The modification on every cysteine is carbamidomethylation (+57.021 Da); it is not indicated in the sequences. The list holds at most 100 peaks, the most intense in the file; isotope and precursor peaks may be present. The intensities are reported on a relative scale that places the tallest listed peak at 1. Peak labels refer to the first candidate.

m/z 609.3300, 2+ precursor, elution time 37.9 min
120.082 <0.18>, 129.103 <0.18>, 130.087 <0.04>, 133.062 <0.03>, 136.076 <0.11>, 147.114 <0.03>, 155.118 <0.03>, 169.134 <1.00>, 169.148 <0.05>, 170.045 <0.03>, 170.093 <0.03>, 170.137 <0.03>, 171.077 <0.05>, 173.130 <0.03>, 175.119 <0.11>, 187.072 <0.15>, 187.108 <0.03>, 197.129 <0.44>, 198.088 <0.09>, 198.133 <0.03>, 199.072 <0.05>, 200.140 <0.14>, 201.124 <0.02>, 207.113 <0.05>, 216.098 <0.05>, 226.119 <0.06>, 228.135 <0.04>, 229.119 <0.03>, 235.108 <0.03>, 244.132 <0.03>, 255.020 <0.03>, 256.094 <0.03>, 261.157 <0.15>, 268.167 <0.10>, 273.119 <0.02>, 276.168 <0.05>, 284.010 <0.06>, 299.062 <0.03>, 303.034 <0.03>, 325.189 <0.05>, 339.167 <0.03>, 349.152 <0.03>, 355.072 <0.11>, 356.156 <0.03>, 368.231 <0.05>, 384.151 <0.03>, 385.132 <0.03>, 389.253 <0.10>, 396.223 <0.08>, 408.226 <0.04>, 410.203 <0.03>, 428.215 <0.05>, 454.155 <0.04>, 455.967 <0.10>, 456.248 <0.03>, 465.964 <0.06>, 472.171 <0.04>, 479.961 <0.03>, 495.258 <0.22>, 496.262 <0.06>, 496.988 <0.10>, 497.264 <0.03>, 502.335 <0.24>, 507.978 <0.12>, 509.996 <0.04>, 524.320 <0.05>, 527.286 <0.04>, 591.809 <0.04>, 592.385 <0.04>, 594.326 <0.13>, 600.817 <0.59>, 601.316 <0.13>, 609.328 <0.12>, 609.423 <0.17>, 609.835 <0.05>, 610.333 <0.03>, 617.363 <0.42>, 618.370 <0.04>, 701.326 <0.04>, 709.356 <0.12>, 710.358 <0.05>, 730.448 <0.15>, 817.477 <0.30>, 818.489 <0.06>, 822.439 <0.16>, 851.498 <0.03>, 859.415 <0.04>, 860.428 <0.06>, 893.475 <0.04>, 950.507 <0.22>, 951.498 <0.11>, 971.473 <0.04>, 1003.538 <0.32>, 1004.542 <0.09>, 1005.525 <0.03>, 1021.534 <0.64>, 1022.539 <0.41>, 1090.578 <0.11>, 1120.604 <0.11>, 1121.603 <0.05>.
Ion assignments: immonium F 120.08; y1-H2O 129.10; y1-NH3 130.09; y1 147.11; a2 169.13; internal VS 187.11; b2 197.13; b2 isotope 198.13; internal LD-CO 201.12; internal SF-CO 207.11; internal VAG 228.14; internal LD 229.12; internal SF 235.11; y2-NH3 244.13; y2 261.16; b3 268.17; b4 325.19; internal SFN 349.15; a5 368.23; b5 396.22; y3 408.23; y4 495.26; y4 isotope 496.26; y4 2nd isotope 497.26; y5 594.33; precursor-NH3++ 600.82; precursor-NH3++ isotope 601.32; y6 709.36; y6 isotope 710.36; y7 822.44; y8 893.48; y9 950.51; y10 1021.53; y10 isotope 1022.54; y11 1120.60; y11 isotope 1121.60
Peptide call: PVAGALDVSFNK
Match probability: 90%
Other contenders: nothing close
Mods: none
Theoretical neutral mass: 1216.6452 Da
Backbone bonds with an ion: 11 of 11
Taxon: Homo sapiens
Stretches of unproven order: none
Further peaks fit a co-eluting peptide: QSGESIDIITR (2+), giving y1 175.12; b2 216.10; b3 273.12; y2 276.17; y3 389.25; y4 502.34; y5 617.36; y6 730.45; y7 817.48; y10 1090.58

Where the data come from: The sample was sourced from Homo sapiens. Proteolysis was carried out with trypsin. Fragmentation by HCD.